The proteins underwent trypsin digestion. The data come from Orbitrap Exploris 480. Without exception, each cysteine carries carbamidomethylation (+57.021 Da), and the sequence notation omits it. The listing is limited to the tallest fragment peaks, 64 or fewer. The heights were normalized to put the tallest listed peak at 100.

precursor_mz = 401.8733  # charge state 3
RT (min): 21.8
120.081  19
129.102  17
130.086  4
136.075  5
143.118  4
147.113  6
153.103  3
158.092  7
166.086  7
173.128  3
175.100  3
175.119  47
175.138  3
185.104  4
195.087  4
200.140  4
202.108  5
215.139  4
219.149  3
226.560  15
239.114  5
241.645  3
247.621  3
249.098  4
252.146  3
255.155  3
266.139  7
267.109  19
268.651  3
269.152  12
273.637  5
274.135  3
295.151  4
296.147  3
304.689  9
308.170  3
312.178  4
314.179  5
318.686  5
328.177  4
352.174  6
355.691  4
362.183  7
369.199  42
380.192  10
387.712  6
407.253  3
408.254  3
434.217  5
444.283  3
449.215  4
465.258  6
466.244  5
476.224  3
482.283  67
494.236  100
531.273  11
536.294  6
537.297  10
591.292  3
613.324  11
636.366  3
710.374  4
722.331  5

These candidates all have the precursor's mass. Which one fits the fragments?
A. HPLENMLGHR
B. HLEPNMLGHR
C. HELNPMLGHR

Candidate C: HELNPMLGHR.

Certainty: confident
Assignments: 158.092 (y1-NH3), 175.119 (y1), 185.104 (y3++), 195.087 (int. GH), 239.114 (a2), 241.645 (y4++), 247.621 (b4++), 249.098 (b2-H2O), 267.109 (b2), 295.151 (y2-NH3), 296.147 (b5++), 308.170 (int. LGH), 312.178 (y2), 352.174 (y3-NH3), 355.691 (y6++), 362.183 (b3-H2O), 369.199 (y3), 380.192 (b3), 465.258 (y4-NH3), 466.244 (a4), 476.224 (b4-H2O), 482.283 (y4), 494.236 (b4), 591.292 (b5), 613.324 (y5), 710.374 (y6), 722.331 (b6)